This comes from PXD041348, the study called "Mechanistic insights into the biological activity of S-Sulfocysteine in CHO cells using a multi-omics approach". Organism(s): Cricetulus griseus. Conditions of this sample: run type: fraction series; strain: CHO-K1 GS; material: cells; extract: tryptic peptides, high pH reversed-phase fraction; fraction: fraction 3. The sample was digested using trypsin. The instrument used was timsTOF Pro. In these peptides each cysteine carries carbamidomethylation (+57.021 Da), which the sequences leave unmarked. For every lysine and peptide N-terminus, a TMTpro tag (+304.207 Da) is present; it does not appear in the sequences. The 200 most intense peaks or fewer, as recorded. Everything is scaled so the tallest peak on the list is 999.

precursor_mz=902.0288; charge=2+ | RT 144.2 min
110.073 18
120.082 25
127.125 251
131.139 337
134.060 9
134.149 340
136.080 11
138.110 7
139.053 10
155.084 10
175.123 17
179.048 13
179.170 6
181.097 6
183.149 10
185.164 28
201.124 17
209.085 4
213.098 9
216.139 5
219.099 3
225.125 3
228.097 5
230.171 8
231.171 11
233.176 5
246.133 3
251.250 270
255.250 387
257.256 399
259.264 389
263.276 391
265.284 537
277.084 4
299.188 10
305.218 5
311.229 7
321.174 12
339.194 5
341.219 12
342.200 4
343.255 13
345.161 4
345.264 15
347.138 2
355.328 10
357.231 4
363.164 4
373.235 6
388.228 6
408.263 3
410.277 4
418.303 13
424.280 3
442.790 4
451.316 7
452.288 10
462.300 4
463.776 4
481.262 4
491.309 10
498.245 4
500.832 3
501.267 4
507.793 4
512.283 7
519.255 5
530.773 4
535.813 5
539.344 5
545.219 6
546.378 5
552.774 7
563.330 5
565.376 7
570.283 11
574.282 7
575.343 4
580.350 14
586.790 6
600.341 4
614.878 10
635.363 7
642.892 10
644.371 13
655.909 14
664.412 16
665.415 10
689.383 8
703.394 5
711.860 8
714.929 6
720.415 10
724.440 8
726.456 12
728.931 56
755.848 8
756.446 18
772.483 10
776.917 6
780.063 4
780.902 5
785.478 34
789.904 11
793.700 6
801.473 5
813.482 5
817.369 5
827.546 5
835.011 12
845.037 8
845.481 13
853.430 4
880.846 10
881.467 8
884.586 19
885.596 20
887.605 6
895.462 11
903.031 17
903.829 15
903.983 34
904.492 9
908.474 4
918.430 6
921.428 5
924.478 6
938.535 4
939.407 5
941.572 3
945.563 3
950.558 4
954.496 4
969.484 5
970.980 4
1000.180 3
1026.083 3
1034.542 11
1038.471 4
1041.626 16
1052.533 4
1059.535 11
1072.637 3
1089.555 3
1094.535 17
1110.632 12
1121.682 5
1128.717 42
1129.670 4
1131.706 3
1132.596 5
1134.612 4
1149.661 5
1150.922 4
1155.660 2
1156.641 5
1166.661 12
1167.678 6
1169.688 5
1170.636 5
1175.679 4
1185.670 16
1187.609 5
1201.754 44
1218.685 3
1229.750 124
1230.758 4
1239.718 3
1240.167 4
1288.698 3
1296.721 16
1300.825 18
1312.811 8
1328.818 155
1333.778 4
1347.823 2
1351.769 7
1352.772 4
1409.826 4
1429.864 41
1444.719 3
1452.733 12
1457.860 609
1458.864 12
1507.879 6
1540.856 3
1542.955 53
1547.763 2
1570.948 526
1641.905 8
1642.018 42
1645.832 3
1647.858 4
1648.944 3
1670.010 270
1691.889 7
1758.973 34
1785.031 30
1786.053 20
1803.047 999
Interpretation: FKPFTVEIVD
ID confidence: 0.99
Monoisotopic mass: 1802.0475 Da; Error: -2.5 ppm; Protein: Phosphoglucomutase 1 (Pgm1, A0A8C2N2H1); Location: 199-208; Precursor neutral mass: 1802.043 Da; Cleavage: one end was not made by the enzyme
Labelled peaks: 120.082 immonium F, 127.125 reporter ion, 131.139 reporter ion, 134.149 reporter ion, 342.200 internal VEI, 452.288 b1, 574.282 internal PFTVE, 655.909 b6-H2O++, 884.586 b2, 885.596 b2 iso1, 1128.717 b4, 1201.754 a5, 1229.750 b5, 1230.758 b5 iso1, 1300.825 a6, 1328.818 b6, 1333.778 y9-H2O, 1351.769 y9, 1352.772 y9 iso1, 1429.864 a7, 1457.860 b7, 1458.864 b7 iso1, 1542.955 a8, 1570.948 b8, 1642.018 a9, 1670.010 b9, 1803.047 parent